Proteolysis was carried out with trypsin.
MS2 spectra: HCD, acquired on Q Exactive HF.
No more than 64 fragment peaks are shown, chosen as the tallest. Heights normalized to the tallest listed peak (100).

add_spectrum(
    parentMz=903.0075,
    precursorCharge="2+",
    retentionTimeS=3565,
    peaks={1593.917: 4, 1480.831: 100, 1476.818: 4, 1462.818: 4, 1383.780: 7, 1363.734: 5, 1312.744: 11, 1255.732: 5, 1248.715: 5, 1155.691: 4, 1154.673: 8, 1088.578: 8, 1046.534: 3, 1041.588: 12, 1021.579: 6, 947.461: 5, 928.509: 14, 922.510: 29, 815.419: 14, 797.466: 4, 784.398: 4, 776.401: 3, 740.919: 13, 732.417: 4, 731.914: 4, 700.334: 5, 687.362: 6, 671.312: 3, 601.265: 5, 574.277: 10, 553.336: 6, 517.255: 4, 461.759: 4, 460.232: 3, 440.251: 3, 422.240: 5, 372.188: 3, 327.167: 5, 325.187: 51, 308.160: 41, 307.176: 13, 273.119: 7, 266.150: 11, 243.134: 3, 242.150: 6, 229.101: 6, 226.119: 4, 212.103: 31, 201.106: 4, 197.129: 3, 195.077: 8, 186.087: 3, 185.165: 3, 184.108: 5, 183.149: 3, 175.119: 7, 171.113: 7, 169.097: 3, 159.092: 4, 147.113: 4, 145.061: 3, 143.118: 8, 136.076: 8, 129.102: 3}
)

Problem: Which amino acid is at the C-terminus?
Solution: Arginine, R.

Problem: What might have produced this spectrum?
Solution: NPLPAGTLLIQLGGPGMR, 0.99

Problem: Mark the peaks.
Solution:
- 143.118: int(LG-CO)
- 169.097: int(PA)
- 171.113: int(LG)
- 175.119: y1
- 184.108: a2
- 195.077: b2-NH3
- 212.103: b2
- 226.119: int(PAG)
- 242.150: int(IQ)
- 307.176: b3-H2O
- 308.160: b3-NH3
- 325.187: b3
- 327.167: int(PAGT)
- 422.240: b4
- 440.251: int(PAGTL)
- 460.232: y4
- 517.255: y5
- 553.336: int(PAGTLL)
- 574.277: y6
- 687.362: y7
- 731.914: y15-H2O++
- 732.417: y15-H2O++ isotope
- 740.919: y15++
- 797.466: y16++
- 815.419: y8
- 928.509: y9
- 1041.588: y10
- 1154.673: y11
- 1312.744: y13
- 1383.780: y14
- 1462.818: y15-H2O
- 1480.831: y15
- 1593.917: y16

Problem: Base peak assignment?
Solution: The peak at m/z 1480.831 is assigned to y15, which represents the last 15 residues (PAGTLLIQLGGPGMR), charge 1+.